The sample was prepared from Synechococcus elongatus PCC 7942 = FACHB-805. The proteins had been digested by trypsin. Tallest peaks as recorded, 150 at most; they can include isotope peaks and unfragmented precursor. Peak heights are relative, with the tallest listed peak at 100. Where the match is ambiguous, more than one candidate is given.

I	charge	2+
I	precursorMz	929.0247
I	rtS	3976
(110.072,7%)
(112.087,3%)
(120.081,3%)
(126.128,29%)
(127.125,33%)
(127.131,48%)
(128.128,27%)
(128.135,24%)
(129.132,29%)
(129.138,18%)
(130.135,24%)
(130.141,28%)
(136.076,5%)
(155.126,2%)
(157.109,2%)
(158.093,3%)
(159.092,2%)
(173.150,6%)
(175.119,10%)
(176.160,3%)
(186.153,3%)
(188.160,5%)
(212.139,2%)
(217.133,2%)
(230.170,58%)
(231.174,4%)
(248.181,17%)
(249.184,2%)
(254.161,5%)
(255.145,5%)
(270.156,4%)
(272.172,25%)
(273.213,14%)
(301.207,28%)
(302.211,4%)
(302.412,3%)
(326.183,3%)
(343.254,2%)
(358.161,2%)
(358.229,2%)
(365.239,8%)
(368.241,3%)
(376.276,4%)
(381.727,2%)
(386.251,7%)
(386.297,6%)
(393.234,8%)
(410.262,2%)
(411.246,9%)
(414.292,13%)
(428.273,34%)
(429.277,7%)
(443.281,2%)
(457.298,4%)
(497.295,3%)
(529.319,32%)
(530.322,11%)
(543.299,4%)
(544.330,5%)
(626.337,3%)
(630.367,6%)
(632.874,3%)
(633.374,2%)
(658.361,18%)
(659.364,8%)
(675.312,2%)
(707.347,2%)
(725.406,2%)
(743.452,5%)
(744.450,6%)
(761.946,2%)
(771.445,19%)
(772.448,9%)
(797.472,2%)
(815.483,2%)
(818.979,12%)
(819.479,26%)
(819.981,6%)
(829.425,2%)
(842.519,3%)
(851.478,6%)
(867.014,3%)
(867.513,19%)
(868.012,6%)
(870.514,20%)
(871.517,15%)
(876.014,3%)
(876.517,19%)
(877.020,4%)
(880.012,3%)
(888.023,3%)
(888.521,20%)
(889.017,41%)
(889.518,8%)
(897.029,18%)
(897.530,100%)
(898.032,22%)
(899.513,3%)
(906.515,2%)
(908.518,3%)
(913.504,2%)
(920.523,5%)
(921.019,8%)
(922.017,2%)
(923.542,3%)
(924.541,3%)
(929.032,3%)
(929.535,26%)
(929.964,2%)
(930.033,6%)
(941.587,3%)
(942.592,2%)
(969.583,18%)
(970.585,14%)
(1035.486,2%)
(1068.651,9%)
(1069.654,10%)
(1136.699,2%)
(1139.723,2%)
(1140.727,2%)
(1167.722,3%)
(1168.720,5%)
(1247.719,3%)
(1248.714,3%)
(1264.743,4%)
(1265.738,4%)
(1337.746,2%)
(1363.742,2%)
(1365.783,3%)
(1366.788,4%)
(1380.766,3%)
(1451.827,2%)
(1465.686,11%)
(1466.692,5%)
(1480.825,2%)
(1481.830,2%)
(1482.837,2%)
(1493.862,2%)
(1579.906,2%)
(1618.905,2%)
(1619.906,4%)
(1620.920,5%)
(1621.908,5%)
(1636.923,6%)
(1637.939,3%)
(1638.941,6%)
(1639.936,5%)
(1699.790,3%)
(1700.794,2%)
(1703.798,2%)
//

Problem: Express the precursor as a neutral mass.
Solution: M = (m/z − 1.00728) × 2 = 1856.035 Da.

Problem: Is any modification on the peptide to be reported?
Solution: Yes. Modification entry: a TMT 6/10/11-plex tag on the N-terminus and oxidation on M10.

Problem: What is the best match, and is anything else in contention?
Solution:
1) (tmt)-AIDELVVVVM(ox)DRPR | secure

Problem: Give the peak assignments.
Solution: 175.12 [y1]; 272.17 [y2]; 428.27 [y3]; 543.30 [y4]; 301.21 [b1]; 414.29 [b2]; 529.32 [b3]; 658.36 [b4]; 771.45 [b5]; 870.51 [b6]; 969.58 [b7]; 1068.65 [b8]; 1167.72 [b9]; 157.11 [y1-H2O]; 158.09 [y1-NH3]; 254.16 [y2-H2O]; 255.15 [y2-NH3]; 410.26 [y3-H2O]; 411.25 [y3-NH3]; 626.34 [y5-CH4SO]; 725.41 [y6-CH4SO]; 923.54 [y8-CH4SO]; 1264.74 [y11-CH4SO]; 1365.78 [b11-CH4SO]; 273.21 [a1]; 386.30 [a2]; 630.37 [a4]; 743.45 [a5]; 842.52 [a6]; 941.59 [a7]; 1139.72 [a9]; 897.03 [precursor-CH4SO(2+)]; 929.03 [precursor(2+)]; 358.16 [internal IDE]; 112.09 [immonium R-NH3]; 230.17 [tag ion]; 126.13 [reporter ion]; 127.13 [reporter ion]; 127.13 [reporter ion]; 128.13 [reporter ion]; 128.14 [reporter ion]; 129.13 [reporter ion]; 129.14 [reporter ion]; 130.14 [reporter ion]; 130.14 [reporter ion]; 231.17 [tag ion isotope]; 302.21 [b1 isotope]; 429.28 [y3 isotope]; 530.32 [b3 isotope]; 659.36 [b4 isotope]; 772.45 [b5 isotope]; 871.52 [b6 isotope]; 924.54 [y8-CH4SO isotope]; 942.59 [a7 isotope]; 970.59 [b7 isotope]; 1069.65 [b8 isotope]; 1140.73 [a9 isotope]; 1265.74 [y11-CH4SO isotope]

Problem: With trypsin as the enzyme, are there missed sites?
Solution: Zero missed sites.

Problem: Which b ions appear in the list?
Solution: b1, b2, b3, b4, b5, b6, b7, b8 and b9.

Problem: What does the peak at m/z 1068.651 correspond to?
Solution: For m/z 1068.651, the assignment is b8: the first 8 residues (AIDELVVV), charge 1+.

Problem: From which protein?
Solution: D-fructose 1,6-bisphosphatase class 2/sedoheptulose 1,7-bisphosphatase (Synpcc7942_0505, Q31QY2), residues 165 to 178.